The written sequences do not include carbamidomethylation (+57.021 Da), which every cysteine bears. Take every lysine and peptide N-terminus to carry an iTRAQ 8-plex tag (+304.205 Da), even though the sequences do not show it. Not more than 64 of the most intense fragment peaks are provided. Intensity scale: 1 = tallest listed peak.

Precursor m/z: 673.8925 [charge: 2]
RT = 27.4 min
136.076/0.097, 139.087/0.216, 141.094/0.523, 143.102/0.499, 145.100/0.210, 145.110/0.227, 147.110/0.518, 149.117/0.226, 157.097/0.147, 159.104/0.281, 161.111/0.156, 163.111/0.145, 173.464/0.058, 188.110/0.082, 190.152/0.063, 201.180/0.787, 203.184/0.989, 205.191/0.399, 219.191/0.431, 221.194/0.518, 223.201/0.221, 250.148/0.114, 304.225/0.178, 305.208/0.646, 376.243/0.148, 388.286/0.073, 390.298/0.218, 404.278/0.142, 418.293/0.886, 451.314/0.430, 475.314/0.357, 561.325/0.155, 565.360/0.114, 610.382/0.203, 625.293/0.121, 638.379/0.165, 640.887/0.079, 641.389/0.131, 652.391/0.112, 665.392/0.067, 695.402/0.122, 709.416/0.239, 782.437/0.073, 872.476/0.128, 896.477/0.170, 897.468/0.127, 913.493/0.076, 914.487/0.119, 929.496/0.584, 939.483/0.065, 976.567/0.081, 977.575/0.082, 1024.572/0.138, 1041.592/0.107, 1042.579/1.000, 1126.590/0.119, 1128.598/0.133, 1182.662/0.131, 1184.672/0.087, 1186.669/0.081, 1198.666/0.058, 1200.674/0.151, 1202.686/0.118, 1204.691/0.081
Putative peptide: IGYGSNK (prob. 0.99)
Mods: only the fixed ones
Calculated mass: 1345.7815 Da
Explained intensity: 26%
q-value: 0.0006
Peptide ends: one end was not made by the enzyme
Fragment assignments: 451.31 [y1] | 565.36 [y2] | 652.39 [y3] | 709.42 [y4] | 872.48 [y5] | 929.50 [y6] | 418.29 [b1] | 475.31 [b2] | 638.38 [b3] | 695.40 [b4] | 782.44 [b5] | 896.48 [b6] | 390.30 [a1] | 610.38 [a3] | 136.08 [immonium Y]

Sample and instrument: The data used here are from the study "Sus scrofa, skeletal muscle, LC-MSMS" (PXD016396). Sample source (organism): Sus scrofa domesticus. Recorded for this sample: run type: fraction series; strain: Duroc x Landrace x Large White crossbred; material: longissimus dorsi skeletal muscle; multiplexed diets: control (1.31% lysine), lysine deficiency (0.83% lysine), lysine rescue, pooled reference; fraction: 14. Proteins were cut into peptides with trypsin. The instrument was Orbitrap Fusion, and the fragmentation method was HCD.